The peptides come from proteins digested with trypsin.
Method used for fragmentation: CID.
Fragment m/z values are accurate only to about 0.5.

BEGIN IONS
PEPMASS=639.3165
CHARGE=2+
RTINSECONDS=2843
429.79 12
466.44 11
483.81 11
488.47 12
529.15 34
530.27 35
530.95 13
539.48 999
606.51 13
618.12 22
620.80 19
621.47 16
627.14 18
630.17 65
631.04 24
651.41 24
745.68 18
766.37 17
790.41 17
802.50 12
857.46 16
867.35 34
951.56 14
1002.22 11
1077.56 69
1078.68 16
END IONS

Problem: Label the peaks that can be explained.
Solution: 651.41 y5+, 867.35 y7+, 1077.56 y9+, 539.48 y9++, 530.27 y9-H2O++, 630.17 precursor-H2O++, 1078.68 y9+ isotope

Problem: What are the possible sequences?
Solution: SLPLTDYPDEK (99%)

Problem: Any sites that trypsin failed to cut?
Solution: Zero missed sites.